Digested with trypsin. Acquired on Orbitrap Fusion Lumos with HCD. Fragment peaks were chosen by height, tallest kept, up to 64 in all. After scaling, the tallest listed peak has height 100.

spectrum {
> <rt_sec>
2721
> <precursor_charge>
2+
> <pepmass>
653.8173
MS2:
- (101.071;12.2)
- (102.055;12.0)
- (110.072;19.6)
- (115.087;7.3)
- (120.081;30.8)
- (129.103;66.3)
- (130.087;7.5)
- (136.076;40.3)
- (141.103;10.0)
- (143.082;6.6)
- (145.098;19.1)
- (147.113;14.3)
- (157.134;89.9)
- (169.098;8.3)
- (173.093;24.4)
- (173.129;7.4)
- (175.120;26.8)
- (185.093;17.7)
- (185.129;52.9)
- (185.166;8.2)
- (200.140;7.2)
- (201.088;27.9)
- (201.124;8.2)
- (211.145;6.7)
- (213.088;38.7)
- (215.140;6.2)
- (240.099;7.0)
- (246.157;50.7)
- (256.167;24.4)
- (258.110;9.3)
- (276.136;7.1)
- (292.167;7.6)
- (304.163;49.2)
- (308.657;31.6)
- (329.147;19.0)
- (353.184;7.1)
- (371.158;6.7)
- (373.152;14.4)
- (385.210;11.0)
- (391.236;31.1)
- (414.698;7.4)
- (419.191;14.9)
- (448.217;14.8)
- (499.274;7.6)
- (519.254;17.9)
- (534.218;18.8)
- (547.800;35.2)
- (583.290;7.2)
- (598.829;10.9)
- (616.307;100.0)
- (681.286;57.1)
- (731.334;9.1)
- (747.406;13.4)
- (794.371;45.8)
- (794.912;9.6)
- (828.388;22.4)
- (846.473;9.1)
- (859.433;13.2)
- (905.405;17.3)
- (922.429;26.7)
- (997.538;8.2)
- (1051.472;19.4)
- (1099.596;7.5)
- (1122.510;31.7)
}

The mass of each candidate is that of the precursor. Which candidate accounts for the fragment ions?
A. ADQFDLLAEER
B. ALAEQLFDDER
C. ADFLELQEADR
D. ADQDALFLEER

B
How many b and y ions match? 2 for A, 12 for B, 1 for C and 2 for D.

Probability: 0.99
Peak labels: y1 +R 175.12, y2 +E 304.16, y3 +D 419.19, y4 +D 534.22, y5 +F 681.29, y6 +L 794.37, y7 +Q 922.43, y8 +E 1051.47, y9 +A 1122.51, b2 +AL 185.13, b3 +A 256.17, b4 +E 385.21, y7-NH3 905.41, a2 157.13, internal AEQ 329.15, imm. Q 101.07, imm. E 102.06, imm. F 120.08